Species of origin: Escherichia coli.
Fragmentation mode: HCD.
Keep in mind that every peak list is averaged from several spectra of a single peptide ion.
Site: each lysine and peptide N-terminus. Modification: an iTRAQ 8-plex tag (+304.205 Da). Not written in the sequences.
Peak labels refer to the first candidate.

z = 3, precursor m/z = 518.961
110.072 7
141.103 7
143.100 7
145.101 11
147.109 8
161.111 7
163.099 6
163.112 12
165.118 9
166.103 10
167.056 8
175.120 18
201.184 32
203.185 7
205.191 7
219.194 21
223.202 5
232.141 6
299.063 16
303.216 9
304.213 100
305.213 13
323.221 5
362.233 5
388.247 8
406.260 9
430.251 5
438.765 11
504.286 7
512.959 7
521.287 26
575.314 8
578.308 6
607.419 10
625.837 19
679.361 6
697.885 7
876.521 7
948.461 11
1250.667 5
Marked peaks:
mz,ion
175.12,y1
304.21,y2++
305.21,whole tag
406.26,b1
430.25,y5-NH3++
438.77,y5++
512.96,parent-H2O+++
521.29,b2
575.31,y8++
578.31,b3
607.42,y2
679.36,b4
876.52,y5
948.46,b7
Proposed sequence: TN(+0.98)GTPGDKR
Posterior probability: 99%
Competing matches: nothing close
PTMs: deamidation on N2
Molecular formula: C51[13C]14H111N19[15N]2O22
Theoretical neutral mass: 1553.8623 Da
Intensity explained: 48%
Backbone bonds with an ion: 6 of 8
Protein: GTPase ObgE/CgtA (obgE, P42641)